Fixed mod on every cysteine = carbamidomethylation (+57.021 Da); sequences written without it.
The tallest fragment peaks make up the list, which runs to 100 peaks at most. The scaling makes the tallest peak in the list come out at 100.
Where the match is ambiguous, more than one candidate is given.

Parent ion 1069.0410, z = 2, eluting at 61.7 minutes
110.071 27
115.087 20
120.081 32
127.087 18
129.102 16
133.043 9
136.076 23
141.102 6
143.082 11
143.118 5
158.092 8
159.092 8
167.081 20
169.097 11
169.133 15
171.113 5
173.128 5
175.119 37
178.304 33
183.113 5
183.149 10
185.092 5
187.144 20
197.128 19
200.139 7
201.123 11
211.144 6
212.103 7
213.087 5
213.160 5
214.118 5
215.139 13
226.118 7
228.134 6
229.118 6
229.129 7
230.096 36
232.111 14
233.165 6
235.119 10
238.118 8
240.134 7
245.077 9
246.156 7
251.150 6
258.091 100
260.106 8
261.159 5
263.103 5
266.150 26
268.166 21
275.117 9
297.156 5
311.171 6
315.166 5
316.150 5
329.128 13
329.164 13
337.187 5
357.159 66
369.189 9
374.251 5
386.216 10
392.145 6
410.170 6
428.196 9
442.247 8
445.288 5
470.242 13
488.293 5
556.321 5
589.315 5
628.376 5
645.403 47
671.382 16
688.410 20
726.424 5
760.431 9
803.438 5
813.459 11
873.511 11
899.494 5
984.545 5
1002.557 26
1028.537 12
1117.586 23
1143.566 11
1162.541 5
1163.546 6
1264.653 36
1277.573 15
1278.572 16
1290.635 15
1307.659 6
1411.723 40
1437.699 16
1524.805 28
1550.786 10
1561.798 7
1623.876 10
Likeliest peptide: unidentified
Precursor neutral mass: 2136.067 Da

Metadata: The material is from Scylla paramamosain. Digestion enzyme: trypsin. For these measurements the instrument was Orbitrap Fusion Lumos and fragmentation was done by HCD.